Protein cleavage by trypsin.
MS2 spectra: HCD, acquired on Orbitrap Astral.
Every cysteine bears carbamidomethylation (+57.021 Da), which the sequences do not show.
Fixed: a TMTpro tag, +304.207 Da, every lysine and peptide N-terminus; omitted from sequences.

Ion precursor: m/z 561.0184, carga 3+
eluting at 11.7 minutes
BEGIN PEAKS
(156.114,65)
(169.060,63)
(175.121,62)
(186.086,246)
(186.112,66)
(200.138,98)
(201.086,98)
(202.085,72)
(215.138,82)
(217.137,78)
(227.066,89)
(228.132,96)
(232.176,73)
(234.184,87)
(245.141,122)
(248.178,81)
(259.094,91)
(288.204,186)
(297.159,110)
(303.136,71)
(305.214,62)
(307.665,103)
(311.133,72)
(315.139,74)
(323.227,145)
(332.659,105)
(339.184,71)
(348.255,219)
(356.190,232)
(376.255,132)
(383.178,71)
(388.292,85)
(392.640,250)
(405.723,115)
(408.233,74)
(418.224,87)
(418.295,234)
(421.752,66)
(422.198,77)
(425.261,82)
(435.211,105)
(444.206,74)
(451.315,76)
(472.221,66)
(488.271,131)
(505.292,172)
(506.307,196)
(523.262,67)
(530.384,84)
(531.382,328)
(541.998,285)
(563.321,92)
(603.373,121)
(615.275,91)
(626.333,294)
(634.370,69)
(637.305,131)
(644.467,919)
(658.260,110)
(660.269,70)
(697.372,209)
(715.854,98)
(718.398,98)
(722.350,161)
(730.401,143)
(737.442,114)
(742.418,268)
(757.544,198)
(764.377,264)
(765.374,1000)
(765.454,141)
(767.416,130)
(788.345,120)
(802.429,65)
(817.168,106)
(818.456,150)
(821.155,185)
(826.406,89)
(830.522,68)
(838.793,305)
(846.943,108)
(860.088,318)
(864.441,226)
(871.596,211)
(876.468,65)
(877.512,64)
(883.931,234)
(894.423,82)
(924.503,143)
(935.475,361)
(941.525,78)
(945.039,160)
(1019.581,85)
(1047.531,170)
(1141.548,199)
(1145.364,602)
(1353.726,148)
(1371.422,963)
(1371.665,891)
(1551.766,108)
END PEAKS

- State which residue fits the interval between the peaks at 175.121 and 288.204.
  The residue mass of leucine or isoleucine (L/I) is 113.084, which matches the gap of 113.083.

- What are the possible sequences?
  1. LLLLNLASNHLR, 0.99

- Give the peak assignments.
  175.12 -> y1; 288.20 -> y2; 305.21 -> intact tag; 408.23 -> y3-NH3; 418.30 -> b1; 425.26 -> y3; 531.38 -> b2; 626.33 -> y5; 644.47 -> b3; 697.37 -> y6; 757.54 -> b4; 871.60 -> b5; 924.50 -> y8; 1019.58 -> y9-H2O

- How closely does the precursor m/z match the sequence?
  Theoretical m/z = 561.0196, thus error = -2.2 ppm.